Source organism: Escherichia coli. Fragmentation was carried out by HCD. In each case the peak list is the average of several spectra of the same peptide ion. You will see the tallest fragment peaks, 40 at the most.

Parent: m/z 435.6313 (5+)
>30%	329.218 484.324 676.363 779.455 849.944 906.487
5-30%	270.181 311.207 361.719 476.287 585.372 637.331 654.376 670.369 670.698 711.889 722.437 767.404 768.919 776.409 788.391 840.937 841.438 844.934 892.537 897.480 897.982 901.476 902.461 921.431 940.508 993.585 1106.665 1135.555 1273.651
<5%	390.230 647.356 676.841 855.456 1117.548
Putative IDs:
1) M[Oxidation]SKIFEDNSLTIGHTPLVR - 99%
Modified residues: oxidation on M1
Chemical formula: C95H156N26O30S
Calculated mass: 2173.1201 Da
Explained intensity: 81%
Bond coverage: 14 of 18
Protein match: Cysteine synthase A (cysK, P0ABK5)
Taxon: Escherichia coli
Stretches of unproven order: N8-S9, P16-R19
Ion assignments: 311.207 = int(SKI-H2O), 329.218 = int(SKI), 361.719 = y6++, 390.230 = y7++, 476.287 = int(SKIF), 484.324 = y4, 585.372 = y5, 647.356 = y17+++, 654.376 = y12++, 676.363 = y18+++, 711.889 = y13++, 722.437 = y6, 767.404 = y14-H2O++, 776.409 = y14++, 779.455 = y7, 840.937 = y15-H2O++, 841.438 = y15-NH3++, 849.944 = y15++, 892.537 = y8, 897.480 = y16-H2O++, 897.982 = y16-NH3++, 906.487 = y16++, 993.585 = y9, 1106.665 = y10, 1117.548 = b10-CH4SO